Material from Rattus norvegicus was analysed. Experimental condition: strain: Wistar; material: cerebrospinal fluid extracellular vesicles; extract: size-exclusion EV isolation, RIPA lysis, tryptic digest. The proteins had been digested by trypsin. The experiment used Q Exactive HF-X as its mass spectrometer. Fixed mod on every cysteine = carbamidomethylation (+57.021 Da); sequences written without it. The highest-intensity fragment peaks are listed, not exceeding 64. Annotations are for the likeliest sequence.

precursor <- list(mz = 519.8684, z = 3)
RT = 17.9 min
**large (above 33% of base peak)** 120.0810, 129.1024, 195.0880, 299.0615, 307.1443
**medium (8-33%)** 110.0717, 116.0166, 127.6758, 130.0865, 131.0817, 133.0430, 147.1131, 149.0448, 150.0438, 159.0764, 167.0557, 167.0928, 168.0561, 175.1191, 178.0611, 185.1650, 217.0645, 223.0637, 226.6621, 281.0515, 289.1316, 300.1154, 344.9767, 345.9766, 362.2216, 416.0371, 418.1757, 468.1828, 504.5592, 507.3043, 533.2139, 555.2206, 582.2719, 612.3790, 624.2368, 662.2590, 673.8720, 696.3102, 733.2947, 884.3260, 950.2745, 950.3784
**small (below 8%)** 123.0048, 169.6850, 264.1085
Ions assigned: 147.1131 (y1), 307.1443 (y2), 582.2719 (y4), 696.3102 (y5), 195.0880 (b2), 468.1828 (b5), 555.2206 (b6), 129.1024 (y1-H2O), 130.0865 (y1-NH3), 289.1316 (y2-H2O), 418.1757 (y3-NH3), 264.1085 (b3-H2O), 167.0928 (a2), 110.0717 (immonium H), 120.0810 (immonium F), 133.0430 (immonium C(cam))
Assignment: GHSADSCM(+15.99)NFQCK (near certain)
PTMs: oxidation on M8 | Intensity explained: 40% | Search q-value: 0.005 | Protein match: SPARC-like protein 1 (Sparcl1, P24054) | Organism: Rattus norvegicus | Precursor neutral mass: 1556.583 Da | Stretches of unproven order: G1-H2, S3-D5, C7-M8, F10-Q11